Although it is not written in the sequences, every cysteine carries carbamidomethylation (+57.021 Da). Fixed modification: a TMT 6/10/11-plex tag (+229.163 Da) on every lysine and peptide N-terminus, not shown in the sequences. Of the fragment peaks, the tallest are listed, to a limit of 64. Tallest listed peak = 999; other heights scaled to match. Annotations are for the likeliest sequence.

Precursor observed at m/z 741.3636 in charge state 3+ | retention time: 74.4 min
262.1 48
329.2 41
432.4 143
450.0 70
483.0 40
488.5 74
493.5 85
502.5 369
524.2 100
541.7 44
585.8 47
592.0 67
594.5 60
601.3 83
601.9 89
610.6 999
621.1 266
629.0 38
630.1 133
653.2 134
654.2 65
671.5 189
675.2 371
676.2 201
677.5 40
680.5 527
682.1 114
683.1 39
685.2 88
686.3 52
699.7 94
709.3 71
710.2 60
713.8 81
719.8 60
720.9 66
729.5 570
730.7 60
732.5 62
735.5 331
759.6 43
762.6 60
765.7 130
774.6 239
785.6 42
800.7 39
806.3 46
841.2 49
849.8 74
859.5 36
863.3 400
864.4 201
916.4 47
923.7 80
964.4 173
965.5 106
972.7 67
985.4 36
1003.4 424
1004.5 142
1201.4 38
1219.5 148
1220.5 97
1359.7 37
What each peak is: y2 +SR = 262.1; y4 +FD = 524.2; y5 +E = 653.2; y7 +PL = 863.3; y7++ = 432.4; y8 +T = 964.4; y11 +PSA = 1219.5; y11++ = 610.6; y13++ +GS = 682.1; y15++ +PS = 774.6; b5 = 675.2; b8 +PSG = 916.4; b9 +S = 1003.4; b12++ +PSA = 630.1; b13 +T = 1359.7; b13++ = 680.5; b15++ +PL = 785.6; b16++ +E = 849.8; y11-H2O++ = 601.3; b9-H2O = 985.4; b10-H2O++ = 541.7; b13-H2O++ = 671.5; b14-H2O++ = 719.8; prec-H2O+++ = 735.5; y5 isotope = 654.2; b5 isotope = 676.2; y7 isotope = 864.4; y8 isotope = 965.5; b9 isotope = 1004.5; y11 isotope = 1220.5
Putative IDs:
* ASESAPSGSPSATPLEFDSR | very likely, 90%
Mods: only the fixed ones | Chemical formula: C91[13C]4H149N24[15N]O36 | Monoisotopic mass: 2221.0702 Da | Explained intensity: 65%

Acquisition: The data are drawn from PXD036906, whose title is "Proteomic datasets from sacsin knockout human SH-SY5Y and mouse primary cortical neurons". Source species: Mus musculus. enzyme=trypsin. Fragmentation by CID. MS2 resolution: low (0.5 m/z tolerance).